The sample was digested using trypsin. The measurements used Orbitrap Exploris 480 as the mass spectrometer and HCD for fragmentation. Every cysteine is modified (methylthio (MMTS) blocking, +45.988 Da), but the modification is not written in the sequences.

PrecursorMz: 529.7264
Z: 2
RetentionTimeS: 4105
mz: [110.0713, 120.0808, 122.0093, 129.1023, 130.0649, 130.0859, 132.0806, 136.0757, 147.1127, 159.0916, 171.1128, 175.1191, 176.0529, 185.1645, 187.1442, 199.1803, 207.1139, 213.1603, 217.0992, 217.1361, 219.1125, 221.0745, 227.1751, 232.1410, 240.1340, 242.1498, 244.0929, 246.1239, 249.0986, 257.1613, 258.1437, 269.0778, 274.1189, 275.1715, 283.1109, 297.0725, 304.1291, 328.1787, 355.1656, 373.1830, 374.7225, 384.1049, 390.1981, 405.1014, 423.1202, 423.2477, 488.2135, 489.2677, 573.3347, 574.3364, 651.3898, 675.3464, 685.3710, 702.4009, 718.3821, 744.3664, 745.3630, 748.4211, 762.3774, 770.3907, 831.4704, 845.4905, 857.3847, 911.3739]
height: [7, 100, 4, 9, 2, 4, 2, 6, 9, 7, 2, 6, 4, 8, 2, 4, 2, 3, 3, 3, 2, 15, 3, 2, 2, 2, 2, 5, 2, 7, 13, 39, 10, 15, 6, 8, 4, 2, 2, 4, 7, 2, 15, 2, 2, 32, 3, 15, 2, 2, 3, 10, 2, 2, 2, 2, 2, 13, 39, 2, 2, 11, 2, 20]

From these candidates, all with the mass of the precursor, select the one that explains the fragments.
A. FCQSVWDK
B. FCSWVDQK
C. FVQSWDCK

The answer is FCSWVDQK, option B.

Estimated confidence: near certain, 99%
Fragment ions: 147.1127: y1, 275.1715: y2, 390.1981: y3, 489.2677: y4, 675.3464: y5, 762.3774: y6, 911.3739: y7, 297.0725: b2, 384.1049: b3, 129.1023: y1-H2O, 130.0859: y1-NH3, 257.1613: y2-H2O, 258.1437: y2-NH3, 744.3664: y6-H2O, 373.1830: y6-NH3^2+, 269.0778: a2, 244.0929: internal DQ, 246.1239: internal SW-CO, 274.1189: internal SW, 488.2135: internal SWVD, 120.0808: immonium F, 159.0916: immonium W